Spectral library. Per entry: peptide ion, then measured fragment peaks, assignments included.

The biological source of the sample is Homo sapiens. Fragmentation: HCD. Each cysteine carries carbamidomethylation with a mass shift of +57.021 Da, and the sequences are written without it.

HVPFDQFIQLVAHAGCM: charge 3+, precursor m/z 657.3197
120.081(100.0) "imm(F)"|724.340(69.3) "b6"
871.407(64.1) "b7"|237.134(42.5) "b2"
745.311(31.9) "y7"|969.426(31.0) "y9-NH3"
858.394(27.5) "y8"|209.139(27.2) "a2"
646.240(26.7) "y6"|110.071(24.8) "imm(H)"
986.452(23.9) "y9"|575.205(21.0) "y5"
101.071(19.0) "imm(Q)"|150.058(17.8) "y1"
1112.556(14.9) "b9"|436.208(13.8) "b7++"
596.278(13.7) "b5"|488.214(13.0) "internal-PFDQ"
635.279(12.6) "internal-PFDQF"|242.149(11.5) "internal-IQ"
362.673(11.2) "b6++"|984.486(11.0) "b8"
209.103(9.4) "internal-AH"|310.088(9.3) "y2"
201.122(9.1)|133.043(8.7) "imm(C(cam))"
843.415(8.2) "a7"|308.171(8.1) "internal-VAH"
104.053(7.9) "imm(M)"|136.075(7.8)
613.308(7.8)|1099.537(7.3) "y10"
484.723(4.7)|968.455(4.5)
233.166(4.1)|492.748(4.1) "b8++"
820.367(4.0)|726.333(3.9)
173.128(3.9)|1052.596(3.9)
129.066(3.9) "internal-AG"|130.065(3.7)
724.464(3.7)|280.138(3.6) "internal-AHA"
603.319(3.6)|481.255(3.5) "b4"
360.155(3.4) "internal-PFD"|227.174(3.3)
133.032(3.1)|1584.766(3.0)
218.059(3.0) "internal-GC"|563.783(3.0)
244.092(2.8) "internal-DQ"|438.148(2.8) "y4"
709.336(2.8)|568.256(2.7)
1585.735(2.7)|1975.088(2.7)
237.113(2.7)|620.351(2.7)
613.827(2.7)|553.305(2.6)
298.644(2.6) "b5++"|1097.148(2.5)
Assignment confidence: 99%

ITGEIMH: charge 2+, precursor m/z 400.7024
156.077(100.0) "y1"|600.349(48.2)
287.118(45.1) "y2"|187.144(39.6) "a2"
142.123(35.4)|110.072(29.6) "imm(H)"
586.266(26.5) "y5"|687.314(25.5) "y6"
269.107(24.2) "y2-H2O"|171.113(22.6)
300.156(19.1) "internal-GEI"|215.140(13.6) "b2"
503.297(10.7)|300.678(10.2)
390.210(10.0)|152.107(8.0)
199.108(8.0)|187.072(6.9) "internal-GE"
159.077(6.6) "internal-TG"|183.150(6.5)
175.119(5.3)|129.103(5.2)
326.134(4.5)|383.193(4.3) "b4-H2O"
169.134(4.2)|197.129(4.1) "b2-H2O"
373.214(3.9)|301.185(3.9)
669.303(3.8) "y6-H2O"|272.164(3.7) "b3"
532.244(3.7)|439.219(3.5)
701.394(3.3)|711.384(3.2)
243.134(3.2) "internal-EI"|529.245(3.1) "y4"
419.157(3.1)|411.186(2.8)
248.107(2.8)|125.108(2.7)
211.145(2.6)|514.233(2.6)
511.233(2.6) "y4-H2O"|298.104(2.6)
262.151(2.5)|568.255(2.5) "y5-H2O"
583.324(2.4)|456.247(2.4)
241.112(2.4)|254.150(2.3) "b3-H2O"
339.203(2.2)|126.092(2.1)
181.098(2.1)|540.264(2.1)
355.199(2.1)|455.185(2.0)
582.334(1.9)|657.368(1.9)
252.080(1.8)|136.076(1.8)
697.298(1.7)|158.093(1.7)
641.308(1.6)|217.137(1.5)
Assignment confidence: 98%

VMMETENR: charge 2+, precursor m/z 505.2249
779.336(100.0) "y6"|203.121(71.7) "a2"
155.118(69.5)|648.295(34.7) "y5"
231.116(33.9) "b2"|519.253(33.2) "y4"
289.162(13.0) "y2"|910.376(11.0) "y7"
630.284(7.2) "y5-H2O"|261.090(7.1) "internal-ME"
110.097(5.1)|418.205(5.0) "y3"
235.093(4.0) "internal-MM-CO"|233.094(3.4) "internal-ME-CO"
761.325(3.3) "y6-H2O"|762.317(3.3) "y6-NH3"
187.090(3.0)|263.088(3.0) "internal-MM"
317.135(2.9)|175.119(2.9) "y1"
214.090(2.8)|272.136(2.7) "y2-NH3"
390.171(2.1) "y6++"|362.159(2.0) "b3"
381.167(1.7) "y6-H2O++"|502.227(1.4) "y4-NH3"
205.116(1.4)|183.113(1.4)
188.074(1.2)|392.131(1.1) "internal-MME"
743.315(1.0)
Assignment confidence: 99%